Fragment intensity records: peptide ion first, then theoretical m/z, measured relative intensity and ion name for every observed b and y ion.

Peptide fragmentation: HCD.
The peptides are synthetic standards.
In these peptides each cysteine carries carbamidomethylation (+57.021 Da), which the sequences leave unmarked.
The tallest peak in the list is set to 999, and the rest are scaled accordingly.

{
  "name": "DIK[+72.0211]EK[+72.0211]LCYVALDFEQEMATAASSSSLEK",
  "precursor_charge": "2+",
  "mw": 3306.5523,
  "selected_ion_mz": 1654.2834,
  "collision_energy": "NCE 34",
  "mz": [147.113, 229.118, 389.239, 429.234, 476.271, 558.277, 563.304, 650.336, 737.368, 758.393, 808.405, 871.477, 879.442, 980.490, 1051.527, 1182.567, 1311.610, 1439.668, 1715.779, 1830.806],
  "intensity": [72, 151, 117, 999, 285, 671, 269, 400, 931, 807, 763, 291, 627, 757, 399, 476, 138, 168, 149, 197],
  "assignment": ["y1", "b2", "y3", "b3", "y4", "b4", "y5", "y6", "y7", "b5", "y8", "b6", "y9", "y10", "y11", "y12", "y13", "y14", "y16", "y17"]
}

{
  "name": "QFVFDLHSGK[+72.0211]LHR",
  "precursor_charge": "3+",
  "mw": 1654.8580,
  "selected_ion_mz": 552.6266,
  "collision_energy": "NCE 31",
  "mz": [175.119, 213.135, 276.134, 312.178, 313.193, 385.219, 425.262, 444.224, 453.749, 510.291, 516.251, 567.804, 637.298, 641.339, 682.399, 690.873, 741.380, 764.407, 769.432, 906.490, 1019.574, 1134.601],
  "intensity": [980, 59, 194, 152, 314, 120, 334, 41, 510, 500, 71, 401, 12, 726, 492, 220, 441, 107, 999, 243, 13, 28],
  "assignment": ["y1", "y3^2", "b2", "y2", "y4^2", "y6^2", "y3", "b7^2", "y7^2", "y8^2", "b9^2", "y9^2", "b5", "y10^2", "y5", "y11^2", "b12^2", "y12^2", "y6", "y7", "y8", "y9"]
}

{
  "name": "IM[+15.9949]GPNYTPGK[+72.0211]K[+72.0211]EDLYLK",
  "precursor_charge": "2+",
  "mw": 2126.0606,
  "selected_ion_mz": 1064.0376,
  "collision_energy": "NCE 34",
  "mz": [147.113, 260.197, 261.127, 318.148, 423.260, 529.244, 536.344, 651.371, 667.864, 692.307, 780.414, 793.355, 905.467, 980.530, 1180.646, 1237.667, 1334.720, 1435.768, 1598.831, 1866.948],
  "intensity": [128, 155, 123, 72, 138, 28, 113, 121, 68, 51, 103, 54, 14, 157, 55, 117, 999, 225, 50, 34],
  "assignment": ["y1", "y2", "b2", "b3", "y3", "b5", "y4", "y5", "y10^2", "b6", "y6", "b7", "y14^2", "y7", "y8", "y9", "y10", "y11", "y12", "y15"]
}

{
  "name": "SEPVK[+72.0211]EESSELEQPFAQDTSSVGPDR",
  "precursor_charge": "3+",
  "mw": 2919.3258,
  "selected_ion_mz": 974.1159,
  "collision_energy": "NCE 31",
  "mz": [175.119, 217.082, 290.146, 314.135, 359.180, 387.199, 413.203, 444.220, 479.722, 531.247, 543.289, 566.765, 613.319, 630.321, 640.299, 644.301, 688.826, 717.353, 742.362, 818.400, 871.404, 873.918, 930.431, 933.427, 938.440, 958.436, 1025.472, 1045.468, 1061.486, 1132.523, 1174.511, 1279.591, 1287.595, 1376.644, 1416.638, 1544.696, 1633.745],
  "intensity": [482, 183, 25, 76, 42, 130, 91, 999, 7, 38, 176, 6, 293, 247, 13, 6, 534, 338, 247, 327, 167, 24, 34, 372, 6, 210, 8, 117, 290, 319, 136, 53, 7, 464, 14, 67, 27],
  "assignment": ["y1", "b2", "y2", "b3", "y7^2", "y3", "b4", "y4", "b8^2", "y10^2", "y5", "y11^2", "b5", "y6", "y12^2", "b11^2", "y13^2", "y7", "b6", "y8", "b7", "y16^2", "b16^2", "y9", "y17^2", "b8", "y19^2", "b9", "y10", "y11", "b10", "y12", "b11", "y13", "b12", "b13", "y15"]
}

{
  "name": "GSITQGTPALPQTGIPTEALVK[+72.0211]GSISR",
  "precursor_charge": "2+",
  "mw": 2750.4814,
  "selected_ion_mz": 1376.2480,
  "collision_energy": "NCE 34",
  "mz": [175.119, 262.151, 519.289, 719.405, 1002.594, 1329.737, 1499.843, 1826.002],
  "intensity": [355, 153, 161, 246, 179, 999, 192, 992],
  "assignment": ["y1", "y2", "y5", "y6", "y9", "y12", "y14", "y17"]
}

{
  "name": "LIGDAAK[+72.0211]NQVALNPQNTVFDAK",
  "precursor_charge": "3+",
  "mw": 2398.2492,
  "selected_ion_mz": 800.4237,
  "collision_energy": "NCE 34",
  "mz": [147.113, 218.150, 227.175, 284.197, 333.177, 371.211, 399.224, 470.261, 480.245, 492.261, 510.261, 541.298, 541.796, 567.283, 579.314, 659.344, 680.361, 741.414, 794.404, 855.457, 922.463, 960.513, 965.505, 983.516, 1019.516, 1082.584, 1133.559, 1153.621, 1246.643, 1317.680, 1416.748],
  "intensity": [160, 248, 222, 47, 104, 23, 47, 46, 247, 183, 331, 72, 75, 23, 81, 23, 122, 121, 297, 65, 90, 20, 26, 340, 999, 68, 275, 132, 126, 164, 33],
  "assignment": ["y1", "y2", "b2", "b3", "y3", "b7^2", "b4", "b5", "y4", "b9^2", "y9^2", "b6", "b10^2", "y10^2", "y5", "y12^2", "y6", "b7", "y7", "b8", "y8", "b18^2", "y17^2", "b9", "y9", "b10", "y10", "b11", "y11", "y12", "y13"]
}

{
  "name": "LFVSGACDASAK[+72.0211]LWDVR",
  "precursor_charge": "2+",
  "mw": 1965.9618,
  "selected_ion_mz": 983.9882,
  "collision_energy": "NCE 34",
  "mz": [175.119, 261.160, 274.187, 360.228, 389.214, 447.260, 504.282, 575.294, 688.378, 888.494, 959.531, 1046.563, 1117.600, 1232.627, 1520.716, 1578.762],
  "intensity": [287, 801, 999, 60, 212, 40, 25, 226, 276, 235, 260, 483, 463, 378, 212, 253],
  "assignment": ["y1", "b2", "y2", "b3", "y3", "b4", "b5", "y4", "y5", "y6", "y7", "y8", "y9", "y10", "y13", "b14"]
}

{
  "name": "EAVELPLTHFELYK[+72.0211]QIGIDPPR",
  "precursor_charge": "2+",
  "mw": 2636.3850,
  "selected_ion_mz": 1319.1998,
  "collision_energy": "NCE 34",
  "mz": [175.119, 201.087, 272.172, 300.155, 369.224, 429.198, 484.251, 542.282, 597.336, 639.335, 654.357, 767.441, 892.970, 895.500, 990.525, 1048.562, 1095.616, 1137.594, 1169.626, 1258.679, 1266.636, 1371.763, 1379.721, 1500.806, 1542.784, 1647.874, 1742.900, 1784.933, 1885.981],
  "intensity": [182, 89, 19, 83, 999, 75, 6, 19, 8, 13, 29, 20, 8, 26, 8, 11, 20, 10, 6, 29, 15, 26, 12, 36, 13, 41, 9, 19, 7],
  "assignment": ["y1", "b2", "y2", "b3", "y3", "b4", "y4", "b5", "y5", "b6", "y6", "y7", "y14^2", "y8", "b9", "y17^2", "y9", "b10", "y19^2", "y10", "b11", "y11", "b12", "y12", "b13", "y13", "b14", "y14", "y15"]
}

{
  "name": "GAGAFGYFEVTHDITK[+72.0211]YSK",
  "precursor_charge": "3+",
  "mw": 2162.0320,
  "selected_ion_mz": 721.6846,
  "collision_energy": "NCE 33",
  "mz": [129.066, 147.113, 186.087, 199.108, 234.145, 257.124, 299.166, 397.208, 404.193, 532.275, 582.798, 597.324, 632.333, 696.854, 698.372, 770.388, 783.865, 811.456, 851.920, 880.430, 926.483, 953.965, 989.483, 1017.994, 1063.542, 1164.589, 1263.658, 1392.701, 1539.769],
  "intensity": [439, 518, 999, 48, 345, 325, 34, 386, 72, 247, 136, 160, 136, 125, 231, 437, 48, 157, 206, 725, 363, 439, 56, 73, 534, 716, 267, 196, 111],
  "assignment": ["b2", "y1", "b3", "y3^2", "y2", "b4", "y4^2", "y3", "b5", "y8^2", "y9^2", "y4", "y10^2", "y11^2", "y5", "y12^2", "b15^2", "y6", "y13^2", "y14^2", "y7", "y15^2", "y16^2", "y17^2", "y8", "y9", "y10", "y11", "y12"]
}

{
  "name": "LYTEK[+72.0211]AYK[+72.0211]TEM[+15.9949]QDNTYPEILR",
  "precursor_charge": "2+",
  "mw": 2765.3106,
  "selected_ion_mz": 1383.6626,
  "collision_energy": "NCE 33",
  "mz": [175.119, 277.155, 288.203, 378.202, 401.287, 530.330, 627.382, 707.361, 778.398, 790.446, 891.493, 1005.536, 1120.563, 1248.622, 1625.748],
  "intensity": [280, 132, 165, 68, 132, 61, 999, 47, 45, 169, 68, 330, 78, 123, 85],
  "assignment": ["y1", "b2", "y2", "b3", "y3", "y4", "y5", "b5", "b6", "y6", "y7", "y8", "y9", "y10", "y13"]
}

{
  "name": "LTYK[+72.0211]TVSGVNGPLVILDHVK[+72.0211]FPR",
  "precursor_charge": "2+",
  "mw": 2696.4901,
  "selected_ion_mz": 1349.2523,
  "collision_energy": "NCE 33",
  "mz": [175.119, 215.139, 272.172, 419.240, 578.318, 619.356, 718.425, 855.484, 970.510, 1083.595, 1196.679, 1505.884, 1562.905, 1676.948, 1833.038, 1920.070],
  "intensity": [189, 76, 296, 190, 129, 206, 77, 999, 340, 351, 429, 274, 407, 417, 212, 361],
  "assignment": ["y1", "b2", "y2", "y3", "b4", "y4", "y5", "y6", "y7", "y8", "y9", "y12", "y13", "y14", "y16", "y17"]
}

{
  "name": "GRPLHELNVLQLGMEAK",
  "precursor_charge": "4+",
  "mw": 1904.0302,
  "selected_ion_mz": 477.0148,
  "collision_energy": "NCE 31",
  "mz": [147.113, 214.130, 218.150, 239.620, 281.166, 311.183, 345.688, 347.193, 377.221, 388.702, 402.230, 459.251, 478.233, 494.778, 508.785, 535.254, 561.326, 565.327, 629.357, 648.339, 690.368, 776.397, 803.452, 917.495, 988.550, 1016.564, 1129.648, 1215.677],
  "intensity": [249, 75, 192, 14, 15, 3, 142, 55, 17, 15, 67, 999, 395, 221, 632, 292, 44, 166, 73, 172, 15, 84, 22, 18, 8, 8, 5, 10],
  "assignment": ["y1", "b2", "y2", "y4^2", "b5^2", "b3", "b6^2", "y3", "b10^3", "y7^2", "b7^2", "b8^2", "y4", "y9^2", "b9^2", "y5", "b5", "b10^2", "b11^2", "y6", "b6", "y7", "b7", "b8", "y9", "b9", "b10", "y11"]
}

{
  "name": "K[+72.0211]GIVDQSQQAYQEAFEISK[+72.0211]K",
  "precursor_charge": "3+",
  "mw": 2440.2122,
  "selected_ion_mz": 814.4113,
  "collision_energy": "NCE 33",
  "mz": [147.113, 258.145, 347.229, 371.229, 400.711, 434.261, 464.740, 470.297, 528.770, 547.345, 564.288, 585.324, 676.388, 713.383, 774.370, 800.415, 823.456, 894.493, 1023.536, 1056.532, 1127.569, 1151.594, 1314.658, 1385.695],
  "intensity": [454, 702, 538, 915, 112, 999, 143, 482, 307, 606, 485, 197, 514, 304, 119, 169, 623, 741, 641, 232, 440, 398, 475, 295],
  "assignment": ["y1", "b2", "y2", "b3", "b7^2", "y3", "b8^2", "b4", "b9^2", "y4", "b10^2", "b5", "y5", "b6", "b13^2", "b7", "y6", "y7", "y8", "b9", "b10", "y9", "y10", "y11"]
}

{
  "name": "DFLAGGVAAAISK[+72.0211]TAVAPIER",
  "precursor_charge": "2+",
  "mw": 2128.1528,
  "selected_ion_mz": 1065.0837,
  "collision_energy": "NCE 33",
  "mz": [175.119, 263.103, 376.187, 447.224, 514.298, 561.267, 585.336, 660.335, 664.383, 684.404, 735.420, 755.441, 784.954, 802.409, 841.975, 856.489, 873.446, 877.494, 986.531, 1143.637, 1256.721, 1327.758, 1398.795, 1469.832, 1682.944, 1753.981],
  "intensity": [551, 913, 689, 232, 900, 386, 781, 279, 107, 212, 227, 300, 187, 131, 337, 423, 309, 447, 147, 581, 495, 547, 670, 999, 463, 278],
  "assignment": ["y1", "b2", "b3", "b4", "y4", "b6", "y5", "b7", "y12^2", "y6", "y14^2", "y7", "y15^2", "b9", "y17^2", "y8", "b10", "y18^2", "b11", "y10", "y11", "y12", "y13", "y14", "y17", "y18"]
}